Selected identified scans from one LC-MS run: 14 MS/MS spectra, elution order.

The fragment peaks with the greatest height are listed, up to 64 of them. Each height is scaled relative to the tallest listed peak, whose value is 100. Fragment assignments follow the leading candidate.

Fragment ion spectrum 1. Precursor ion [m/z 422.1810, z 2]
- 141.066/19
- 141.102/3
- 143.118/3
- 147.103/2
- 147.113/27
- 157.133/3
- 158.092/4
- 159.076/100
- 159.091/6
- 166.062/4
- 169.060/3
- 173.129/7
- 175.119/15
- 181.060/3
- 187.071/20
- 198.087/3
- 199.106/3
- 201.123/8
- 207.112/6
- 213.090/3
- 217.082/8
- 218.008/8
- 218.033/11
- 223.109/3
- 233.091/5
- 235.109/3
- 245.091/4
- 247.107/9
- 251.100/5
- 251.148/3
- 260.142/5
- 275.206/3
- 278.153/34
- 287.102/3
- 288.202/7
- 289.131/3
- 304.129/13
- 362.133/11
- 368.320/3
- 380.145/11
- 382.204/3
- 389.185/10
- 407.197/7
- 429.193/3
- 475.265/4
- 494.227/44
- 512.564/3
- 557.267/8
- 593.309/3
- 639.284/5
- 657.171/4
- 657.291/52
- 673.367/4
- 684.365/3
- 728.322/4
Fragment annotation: y1 147.113; a2 159.076; b2-H2O 169.060; b2 187.071; internal AY-CO 207.112; internal SE 217.082; internal YS-CO 223.109; internal YS-H2O 233.091; internal AY 235.109; internal YS 251.100; y2-H2O 260.142; y2 278.153; internal YSE-H2O 362.133; internal YSE 380.145; y3-H2O 389.185; y3 407.197; y4 494.227; y5-H2O 639.284; y5 657.291; y6 728.322
Peptide call: DAYSEMK
Probability: 99%
Mods: none; Neutral mass: 842.347 Da

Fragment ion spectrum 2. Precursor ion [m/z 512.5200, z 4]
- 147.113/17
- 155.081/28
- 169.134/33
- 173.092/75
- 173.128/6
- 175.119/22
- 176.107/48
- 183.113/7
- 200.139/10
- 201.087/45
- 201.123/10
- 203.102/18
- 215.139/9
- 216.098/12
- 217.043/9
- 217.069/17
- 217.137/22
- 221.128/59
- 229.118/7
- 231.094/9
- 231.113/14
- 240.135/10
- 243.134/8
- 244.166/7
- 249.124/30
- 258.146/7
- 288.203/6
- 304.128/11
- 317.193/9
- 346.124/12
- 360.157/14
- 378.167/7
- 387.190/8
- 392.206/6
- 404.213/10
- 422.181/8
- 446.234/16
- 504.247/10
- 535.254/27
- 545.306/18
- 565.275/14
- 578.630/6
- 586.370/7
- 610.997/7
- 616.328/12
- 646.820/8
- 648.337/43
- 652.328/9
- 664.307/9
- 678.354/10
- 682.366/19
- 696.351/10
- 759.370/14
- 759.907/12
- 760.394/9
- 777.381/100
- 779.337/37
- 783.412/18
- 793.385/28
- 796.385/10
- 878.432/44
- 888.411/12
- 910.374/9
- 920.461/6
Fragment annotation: a2 173.092; y1 175.119; b2 201.087; y3 317.193; y7++ 392.206; y4 446.234; y5 545.306; y15+++ 578.630; y16+++ 616.328; y6 682.366; y13++ 759.907; y7 783.412; y8 920.461
Peptide call: AELSQKVEELHTHVEAAR
Probability: 99%
Mods: none; Neutral mass: 2046.051 Da

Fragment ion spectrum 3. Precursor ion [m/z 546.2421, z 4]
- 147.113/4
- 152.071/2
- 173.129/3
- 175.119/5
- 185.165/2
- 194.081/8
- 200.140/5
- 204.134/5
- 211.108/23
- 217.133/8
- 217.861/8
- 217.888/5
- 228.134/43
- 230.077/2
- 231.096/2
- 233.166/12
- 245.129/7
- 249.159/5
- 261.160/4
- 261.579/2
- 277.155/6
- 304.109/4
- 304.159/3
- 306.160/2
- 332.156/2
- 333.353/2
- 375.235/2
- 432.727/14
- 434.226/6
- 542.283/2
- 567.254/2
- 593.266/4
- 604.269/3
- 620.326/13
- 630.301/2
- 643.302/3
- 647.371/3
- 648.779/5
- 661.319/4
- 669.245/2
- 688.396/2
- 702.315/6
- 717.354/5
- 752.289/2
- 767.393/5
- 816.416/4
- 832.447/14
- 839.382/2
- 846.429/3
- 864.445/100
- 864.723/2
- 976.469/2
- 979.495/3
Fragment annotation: y1 175.119; y2 306.160; y4 542.283; y10++ 593.266; y11-NH3++ 648.779; b6 669.245; y5 702.315; b7-H2O 752.289; y6 839.382
Peptide call: YGDGEFTVQSTTGHC(+57.02)VHMR
Probability: 90%
Mods: carbamidomethylation on C15; Neutral mass: 2180.939 Da

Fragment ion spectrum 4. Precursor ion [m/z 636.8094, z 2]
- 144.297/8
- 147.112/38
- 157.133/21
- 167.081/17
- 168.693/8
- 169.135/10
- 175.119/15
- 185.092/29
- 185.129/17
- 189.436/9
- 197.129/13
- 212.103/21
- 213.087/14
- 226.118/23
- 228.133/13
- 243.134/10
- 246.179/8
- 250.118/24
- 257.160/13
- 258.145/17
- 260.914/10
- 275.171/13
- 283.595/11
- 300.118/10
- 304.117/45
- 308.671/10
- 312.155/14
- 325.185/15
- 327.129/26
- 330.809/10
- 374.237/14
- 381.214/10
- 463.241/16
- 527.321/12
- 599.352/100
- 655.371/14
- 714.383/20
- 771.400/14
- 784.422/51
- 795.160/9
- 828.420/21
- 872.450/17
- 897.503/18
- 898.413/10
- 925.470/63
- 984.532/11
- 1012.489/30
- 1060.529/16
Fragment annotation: y1 147.112; a2 185.092; b2 213.087; b3 300.118; y3 381.214; y6 771.400; y7 872.450; y9 1060.529
Peptide call: DPSTTYNLAYK
Probability: 99%
Mods: none; Neutral mass: 1271.604 Da

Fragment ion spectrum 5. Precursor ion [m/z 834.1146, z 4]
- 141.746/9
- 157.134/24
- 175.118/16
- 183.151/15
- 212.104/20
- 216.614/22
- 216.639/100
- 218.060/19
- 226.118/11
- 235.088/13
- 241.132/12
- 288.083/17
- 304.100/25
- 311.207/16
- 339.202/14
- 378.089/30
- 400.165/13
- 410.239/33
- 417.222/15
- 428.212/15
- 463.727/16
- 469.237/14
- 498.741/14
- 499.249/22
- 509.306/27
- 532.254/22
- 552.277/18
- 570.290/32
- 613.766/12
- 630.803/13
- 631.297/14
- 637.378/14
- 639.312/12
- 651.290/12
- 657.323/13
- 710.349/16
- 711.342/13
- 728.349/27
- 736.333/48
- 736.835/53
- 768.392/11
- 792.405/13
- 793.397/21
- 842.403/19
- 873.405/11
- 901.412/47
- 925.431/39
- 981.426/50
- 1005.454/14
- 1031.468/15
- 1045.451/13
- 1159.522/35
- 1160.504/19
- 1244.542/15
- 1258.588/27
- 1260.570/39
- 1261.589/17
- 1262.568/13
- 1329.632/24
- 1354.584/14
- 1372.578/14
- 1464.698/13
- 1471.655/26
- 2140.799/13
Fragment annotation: internal DDG 288.083; internal C(+57.02)GC(+57.02) 378.089; b5 428.212; internal PGTAAA 469.237; b6 499.249; b7-H2O 552.277; b7 570.290; y10++ 630.803; b8-H2O 639.312; b8 657.323; b9-H2O 710.349; y5-H2O 711.342; b9 728.349; y12++ 736.333; y12++ 13C 736.835; b11 842.403; y15++ 901.412; b12-H2O 925.431; y16++ 981.426; y7 1005.454; y18++ 1045.451; y20++ 1160.504; b15 1244.542; y10 1260.570; b17-H2O 1354.584; b17 1372.578; y12 1471.655
Peptide call: TPGTAAASAGGTADDGAC(+57.02)GC(+57.02)LPNPGTFEEC(+57.02)HRK
Probability: 90%
Mods: carbamidomethylation on C18, carbamidomethylation on C20 and carbamidomethylation on C30; Neutral mass: 3332.429 Da

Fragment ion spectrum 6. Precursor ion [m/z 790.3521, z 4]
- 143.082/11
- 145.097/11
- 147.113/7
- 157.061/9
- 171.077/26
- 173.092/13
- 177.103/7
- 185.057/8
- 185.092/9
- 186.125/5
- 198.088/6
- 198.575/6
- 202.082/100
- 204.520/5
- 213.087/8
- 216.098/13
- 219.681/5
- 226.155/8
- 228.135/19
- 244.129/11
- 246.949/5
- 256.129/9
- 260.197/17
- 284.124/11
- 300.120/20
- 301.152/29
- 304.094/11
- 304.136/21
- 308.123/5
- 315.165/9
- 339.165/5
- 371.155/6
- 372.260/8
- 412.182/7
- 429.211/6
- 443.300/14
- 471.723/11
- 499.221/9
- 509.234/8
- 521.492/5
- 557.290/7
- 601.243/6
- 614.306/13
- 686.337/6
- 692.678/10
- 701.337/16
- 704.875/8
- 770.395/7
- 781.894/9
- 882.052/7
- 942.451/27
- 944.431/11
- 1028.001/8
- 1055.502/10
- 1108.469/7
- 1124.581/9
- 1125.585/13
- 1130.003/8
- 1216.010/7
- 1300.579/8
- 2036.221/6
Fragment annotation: y1 147.113; b2-NH3 185.057; b2 202.082; b3-NH3 284.124; internal SPD 300.120; b3 301.152; internal VQS 315.165; internal SPDA 371.155; y3 372.260; b4-NH3 412.182; b4 429.211; y4 443.300; b5-NH3 499.221; y19++ 1130.003; y11 1300.579
Peptide call: SNVQSPDATEEDFTSHIESEEMHDAPKK
Probability: 90%
Mods: none; Neutral mass: 3157.379 Da

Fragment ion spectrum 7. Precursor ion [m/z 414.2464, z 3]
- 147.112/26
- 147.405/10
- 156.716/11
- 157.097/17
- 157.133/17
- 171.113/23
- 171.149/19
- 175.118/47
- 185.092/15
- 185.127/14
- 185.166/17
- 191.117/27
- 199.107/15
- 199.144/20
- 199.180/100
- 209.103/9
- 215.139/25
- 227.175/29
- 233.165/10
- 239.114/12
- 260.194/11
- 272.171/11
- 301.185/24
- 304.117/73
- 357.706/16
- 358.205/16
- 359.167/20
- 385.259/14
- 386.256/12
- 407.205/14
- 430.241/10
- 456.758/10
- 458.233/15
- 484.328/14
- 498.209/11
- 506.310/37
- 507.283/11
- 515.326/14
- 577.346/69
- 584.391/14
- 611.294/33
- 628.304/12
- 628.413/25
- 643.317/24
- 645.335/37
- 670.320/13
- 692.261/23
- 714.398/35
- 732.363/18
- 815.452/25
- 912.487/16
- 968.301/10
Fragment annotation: y1 175.118; a2 199.180; b2 227.175; y6++ 357.706; y6++ 13C 358.205; internal PTHA 407.205; y8++ 456.758; y4 506.310; y9++ 507.283; y5 577.346; y6 714.398; y7 815.452
Peptide call: LLTPTHAFLAR with an M+1 precursor
Probability: 90%
Mods: none; Neutral mass: 1239.717 Da (M+1 peak)

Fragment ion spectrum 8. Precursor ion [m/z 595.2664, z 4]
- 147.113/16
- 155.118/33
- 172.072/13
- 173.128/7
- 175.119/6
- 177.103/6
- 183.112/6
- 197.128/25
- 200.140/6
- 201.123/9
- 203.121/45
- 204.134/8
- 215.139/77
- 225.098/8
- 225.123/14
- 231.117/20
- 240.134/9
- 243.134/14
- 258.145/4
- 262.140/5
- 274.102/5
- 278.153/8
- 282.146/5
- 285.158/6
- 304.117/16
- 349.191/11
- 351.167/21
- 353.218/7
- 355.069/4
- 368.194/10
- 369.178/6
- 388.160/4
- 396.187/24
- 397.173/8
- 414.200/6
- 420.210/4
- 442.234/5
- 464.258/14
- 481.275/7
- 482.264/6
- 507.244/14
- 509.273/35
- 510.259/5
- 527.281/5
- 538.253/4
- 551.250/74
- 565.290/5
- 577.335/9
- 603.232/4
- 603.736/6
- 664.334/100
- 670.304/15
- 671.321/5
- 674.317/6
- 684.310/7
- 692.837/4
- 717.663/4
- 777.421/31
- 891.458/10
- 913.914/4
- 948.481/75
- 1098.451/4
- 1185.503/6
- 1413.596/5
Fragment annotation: y1 147.113; y2 204.134; y4 420.210; y5 507.244; b9++ 603.232; b9++ 13C 603.736; y6 670.304
Peptide call: C(+57.02)HEHYTTEFLYNLYSSEGK
Probability: 90%
Mods: carbamidomethylation on C1; Neutral mass: 2377.036 Da
Likely also present: EIGNIISDAMK, charge 2, m/z 595.81; its peaks: b2 243.134; y2 278.153; y3 349.191; b4 414.200; b5 527.281; y5 551.250; y6 664.334; y7 777.421; y8 891.458; y9 948.481

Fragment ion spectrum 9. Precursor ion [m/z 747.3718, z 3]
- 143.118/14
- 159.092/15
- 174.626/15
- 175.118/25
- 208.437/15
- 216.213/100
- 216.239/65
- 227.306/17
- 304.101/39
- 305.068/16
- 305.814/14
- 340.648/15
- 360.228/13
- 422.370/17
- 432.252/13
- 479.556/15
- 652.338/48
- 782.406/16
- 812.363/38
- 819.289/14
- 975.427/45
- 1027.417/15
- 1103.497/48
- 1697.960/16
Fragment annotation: y1 175.118; y4 432.252; y6 652.338; b7 782.406; y7 812.363; y8 975.427; y10 1103.497
Peptide call: EQQPSVLLELGAYC(+57.02)GYSAVR
Probability: 90%
Mods: carbamidomethylation on C14; Neutral mass: 2239.094 Da

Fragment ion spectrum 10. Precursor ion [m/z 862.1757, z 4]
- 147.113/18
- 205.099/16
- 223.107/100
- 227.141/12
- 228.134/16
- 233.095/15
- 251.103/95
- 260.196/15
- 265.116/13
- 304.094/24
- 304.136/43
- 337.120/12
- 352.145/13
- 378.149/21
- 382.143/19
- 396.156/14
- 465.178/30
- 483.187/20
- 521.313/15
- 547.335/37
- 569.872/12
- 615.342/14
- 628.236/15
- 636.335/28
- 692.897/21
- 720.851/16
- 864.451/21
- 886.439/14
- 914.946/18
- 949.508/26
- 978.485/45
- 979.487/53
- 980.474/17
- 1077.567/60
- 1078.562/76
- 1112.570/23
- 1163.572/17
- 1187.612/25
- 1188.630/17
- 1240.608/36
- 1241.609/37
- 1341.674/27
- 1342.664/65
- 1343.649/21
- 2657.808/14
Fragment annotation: y1 147.113; y4 547.335; y14++ 886.439; y15++ 914.946; b10 949.508; y16++ 980.474; b11 1112.570; y9 1187.612
Peptide call: LITHALGGEGYLNFMGNEFGHPEWLDFPRK
Probability: 90%
Mods: none; Neutral mass: 3444.674 Da
Likely also present: SYMTYVDNIDNFLK, charge 2, m/z 861.91; its peaks: b2 251.103; y2 260.196; b3 382.143; b4 483.187; y5 636.335; y8 978.485; y11 1341.674

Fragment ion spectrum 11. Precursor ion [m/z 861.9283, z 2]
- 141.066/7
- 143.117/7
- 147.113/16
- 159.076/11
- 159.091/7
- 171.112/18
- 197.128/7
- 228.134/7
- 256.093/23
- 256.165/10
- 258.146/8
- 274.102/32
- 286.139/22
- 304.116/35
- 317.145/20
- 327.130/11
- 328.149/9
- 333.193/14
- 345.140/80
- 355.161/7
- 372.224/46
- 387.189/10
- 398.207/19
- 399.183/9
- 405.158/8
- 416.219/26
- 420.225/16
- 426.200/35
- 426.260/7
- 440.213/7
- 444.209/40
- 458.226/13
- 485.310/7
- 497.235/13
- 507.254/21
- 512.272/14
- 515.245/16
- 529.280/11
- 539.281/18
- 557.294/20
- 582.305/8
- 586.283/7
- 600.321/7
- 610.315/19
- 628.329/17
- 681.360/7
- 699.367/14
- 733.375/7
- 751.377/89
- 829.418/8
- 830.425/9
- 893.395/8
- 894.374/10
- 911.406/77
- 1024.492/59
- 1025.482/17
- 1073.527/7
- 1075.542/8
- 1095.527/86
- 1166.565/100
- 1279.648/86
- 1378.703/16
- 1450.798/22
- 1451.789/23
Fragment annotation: b2-H2O 141.066; internal AV-CO 143.117; y1 147.113; b2 159.076; Imm-W 159.091; internal AV 171.112; b3-H2O 256.093; internal LAA 256.165; b3 274.102; internal DAV 286.139; a4 317.145; b4-H2O 327.130; y2 333.193; b4 345.140; internal TDAV 387.189; internal C(+57.02)PF 405.158; y3 420.225; b5-H2O 426.200; b5 444.209; y4 507.254; b6-H2O 539.281; b6 557.294; b7-H2O 610.315; b7 628.329; b8-H2O 681.360; b8 699.367; y6 751.377; y7-H2O 893.395; y7-NH3 894.374; y7 911.406; y8 1024.492; y9 1095.527; y10 1166.565; y11 1279.648
Peptide call: GTDAVLAALC(+57.02)PFSSWK
Probability: 99%
Mods: carbamidomethylation on C10; Neutral mass: 1721.842 Da

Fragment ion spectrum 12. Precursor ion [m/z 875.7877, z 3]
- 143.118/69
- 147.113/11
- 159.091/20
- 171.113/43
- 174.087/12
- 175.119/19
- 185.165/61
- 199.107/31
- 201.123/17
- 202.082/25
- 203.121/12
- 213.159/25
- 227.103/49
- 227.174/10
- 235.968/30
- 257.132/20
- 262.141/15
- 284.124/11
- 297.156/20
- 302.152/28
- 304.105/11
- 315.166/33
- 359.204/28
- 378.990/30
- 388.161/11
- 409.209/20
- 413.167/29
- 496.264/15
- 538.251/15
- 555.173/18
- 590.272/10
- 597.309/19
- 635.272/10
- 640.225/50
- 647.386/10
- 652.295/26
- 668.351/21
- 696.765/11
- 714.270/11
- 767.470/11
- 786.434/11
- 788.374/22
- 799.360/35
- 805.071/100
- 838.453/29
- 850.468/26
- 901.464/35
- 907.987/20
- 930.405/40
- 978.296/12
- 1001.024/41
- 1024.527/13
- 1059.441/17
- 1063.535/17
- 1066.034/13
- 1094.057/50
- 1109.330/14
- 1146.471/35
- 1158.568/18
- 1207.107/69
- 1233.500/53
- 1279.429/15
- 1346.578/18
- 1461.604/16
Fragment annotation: Imm-W 159.091; y1 175.119; a2 185.165; b2 213.159; internal PEG 284.124; internal PEGE 413.167; y12++ 647.386; internal PEGEWD 714.270; y7 767.470; y14++ 786.434; y21+++ 805.071; y15++ 850.468; y16++ 907.987; y17++ 1001.024; y19++ 1094.057; y20++ 1158.568; y21++ 1207.107
Peptide call: IVPEGEWDQFMGALREPLPATLR
Probability: 90%
Mods: none; Neutral mass: 2624.341 Da
Likely also present: NSILQGSVHTGFSLLVQGHMEELWGLATHPSR, charge 4, m/z 876.20; its peaks: b2 202.082; b3 315.166; y3 359.204; y4 496.264; y5 597.309; y6 668.351; y8 838.453; y9 1024.527

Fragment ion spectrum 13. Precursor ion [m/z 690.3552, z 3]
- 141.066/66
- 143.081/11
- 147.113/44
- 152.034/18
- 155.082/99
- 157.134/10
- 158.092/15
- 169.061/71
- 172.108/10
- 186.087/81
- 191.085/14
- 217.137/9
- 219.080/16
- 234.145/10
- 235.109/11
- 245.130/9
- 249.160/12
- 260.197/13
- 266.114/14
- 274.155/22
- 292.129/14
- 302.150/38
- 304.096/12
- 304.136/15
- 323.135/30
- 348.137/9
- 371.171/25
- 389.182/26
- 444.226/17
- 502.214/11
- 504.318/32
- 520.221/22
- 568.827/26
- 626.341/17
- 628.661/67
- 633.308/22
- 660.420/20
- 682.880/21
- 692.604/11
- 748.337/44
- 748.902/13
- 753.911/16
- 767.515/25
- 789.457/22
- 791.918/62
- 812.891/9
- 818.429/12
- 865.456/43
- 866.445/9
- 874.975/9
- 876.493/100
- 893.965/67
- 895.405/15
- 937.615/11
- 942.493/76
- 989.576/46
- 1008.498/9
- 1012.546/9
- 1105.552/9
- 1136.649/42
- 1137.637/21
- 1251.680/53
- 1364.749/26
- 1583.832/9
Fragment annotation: y1 147.113; internal PG 155.082; a2 158.092; b2-NH3 169.061; b2 186.087; internal SM-CO 191.085; internal SM 219.080; internal FS 235.109; internal PF 245.130; y2 260.197; b3-NH3 266.114; internal GFS 292.129; internal PGF 302.150; b4-NH3 323.135; internal PGFS 389.182; y4 504.318; internal PGFSM 520.221; y9++ 568.827; y10++ 626.341; y16+++ 628.661; internal PGFSML 633.308; y5 660.420; y11++ 682.880; y6 789.457; y13++ 791.918; y14++ 865.456; y7 876.493; y15++ 893.965; y16++ 942.493; y8 989.576; y9 1136.649; y10 1251.680; y11 1364.749
Peptide call: ANPGFSMLDFLSERPFLK
Probability: 99%
Mods: none; Neutral mass: 2068.044 Da

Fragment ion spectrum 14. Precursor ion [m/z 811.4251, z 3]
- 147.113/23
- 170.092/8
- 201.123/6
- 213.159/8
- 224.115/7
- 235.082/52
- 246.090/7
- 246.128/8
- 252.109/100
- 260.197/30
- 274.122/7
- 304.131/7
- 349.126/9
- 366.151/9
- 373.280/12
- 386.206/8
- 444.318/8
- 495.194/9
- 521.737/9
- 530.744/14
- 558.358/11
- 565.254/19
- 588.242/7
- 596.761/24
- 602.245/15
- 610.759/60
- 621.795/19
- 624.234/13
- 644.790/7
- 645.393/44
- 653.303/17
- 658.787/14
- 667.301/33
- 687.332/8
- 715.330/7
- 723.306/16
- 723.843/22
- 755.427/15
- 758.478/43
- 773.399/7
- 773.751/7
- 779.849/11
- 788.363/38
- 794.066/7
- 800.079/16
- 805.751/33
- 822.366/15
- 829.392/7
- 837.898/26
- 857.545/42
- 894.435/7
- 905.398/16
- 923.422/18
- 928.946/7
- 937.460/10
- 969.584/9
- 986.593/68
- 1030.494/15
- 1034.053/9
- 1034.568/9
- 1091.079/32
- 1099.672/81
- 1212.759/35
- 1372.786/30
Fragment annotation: y1 147.113; internal VT 201.123; internal VL 213.159; a2 224.115; b2-NH3 235.082; internal C(+57.02)I-CO 246.128; b2 252.109; y2 260.197; internal C(+57.02)I 274.122; b3-NH3 349.126; b3 366.151; y3 373.280; internal LSNA 386.206; y4 444.318; b4 495.194; b9-H2O++ 521.737; b9++ 530.744; y5 558.358; b10-NH3++ 602.245; b10++ 610.759; b5 624.234; y6 645.393; b11-NH3++ 658.787; b11++ 667.301; b12-NH3++ 715.330; b6 723.306; b12++ 723.843; y13++ 755.427; y7 758.478; b13-NH3++ 779.849; b13++ 788.363; precursor-NH3+++ 805.751; b7 822.366; b14-NH3++ 829.392; b14++ 837.898; y8 857.545; b15++ 894.435; b8 923.422; b16-H2O++ 928.946; y9 986.593; b18++ 1030.494; y18++ 1034.053; y19++ 1091.079; y10 1099.672; y11 1212.759; y12 1372.786
Peptide call: NHNEEVVTHC(+57.02)IIEVLSNALLK
Probability: 99%
Mods: carbamidomethylation on C10; Neutral mass: 2431.253 Da

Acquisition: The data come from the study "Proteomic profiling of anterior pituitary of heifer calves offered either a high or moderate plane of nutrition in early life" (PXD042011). Taxonomy: Bos taurus. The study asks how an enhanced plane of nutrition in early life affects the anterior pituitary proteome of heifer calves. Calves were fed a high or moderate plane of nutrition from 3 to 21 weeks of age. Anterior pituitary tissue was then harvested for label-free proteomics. Conditions of this sample: material: anterior pituitary; treatment: high plane of nutrition; time: 21 weeks of age. The proteins were cleaved with trypsin. Mass spectrometer: Q Exactive HF. Fragmentation method: HCD.